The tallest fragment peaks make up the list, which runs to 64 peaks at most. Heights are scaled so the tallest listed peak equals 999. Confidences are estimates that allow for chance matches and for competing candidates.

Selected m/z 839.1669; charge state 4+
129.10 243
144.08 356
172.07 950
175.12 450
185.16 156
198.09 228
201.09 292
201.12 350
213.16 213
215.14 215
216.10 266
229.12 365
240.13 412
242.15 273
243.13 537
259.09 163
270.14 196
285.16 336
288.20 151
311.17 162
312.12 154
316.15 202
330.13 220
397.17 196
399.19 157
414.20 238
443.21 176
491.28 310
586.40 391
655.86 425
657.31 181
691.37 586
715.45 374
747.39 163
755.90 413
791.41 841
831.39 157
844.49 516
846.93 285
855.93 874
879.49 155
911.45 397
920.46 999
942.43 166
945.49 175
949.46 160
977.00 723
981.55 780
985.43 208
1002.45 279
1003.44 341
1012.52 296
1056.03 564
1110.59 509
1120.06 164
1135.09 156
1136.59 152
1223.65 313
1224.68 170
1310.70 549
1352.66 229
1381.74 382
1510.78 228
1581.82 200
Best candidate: [Carbamyl]-QLEAEKMELQSALEEAEASLEHEEGKILR (99%)
PTMs: carbamylation on the N-terminus
Precursor error: -2.1 ppm
Intensity explained: 80%
Bond coverage: 22 of 28
Organism: Homo sapiens
Stretches of unproven order: A4-E8, S19-L20, K26-I27
Annotation:
175.12: y1
288.20: y2
586.40: y5
715.45: y6
844.49: y7
981.55: y8
491.28: y8(2+)
1110.59: y9
1310.70: y11
655.86: y11(2+)
1381.74: y12
691.37: y12(2+)
1510.78: y13
755.90: y13(2+)
1581.82: y14
791.41: y14(2+)
855.93: y15(2+)
920.46: y16(2+)
977.00: y17(2+)
1012.52: y18(2+)
1056.03: y19(2+)
1120.06: y20(2+)
172.07: b1
285.16: b2
414.20: b3
1002.45: b8
942.43: b25(3+)
846.93: y15-H2O(2+)
911.45: y16-H2O(2+)
397.17: b3-NH3
985.43: b8-NH3
657.31: b11-NH3(2+)
144.08: a1
198.09: internal-QS-H2O
201.09: internal-EA
201.12: internal-SL
215.14: internal-LE-CO
216.10: internal-QS
242.15: internal-LQ
243.13: internal-LE
259.09: internal-EE
312.12: internal-EAE-H2O
330.13: internal-EAE
443.21: internal-LEAE

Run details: Taxonomy: Homo sapiens. Recorded for this sample: clinical group: histologically normal; time: fetal; material: heart; extract: basic reversed-phase peptide fractionation; method: basic reversed-phase fractionation, LTQ Orbitrap Elite; fraction: 25. Proteins were digested with trypsin. Tandem mass spectra were obtained by HCD.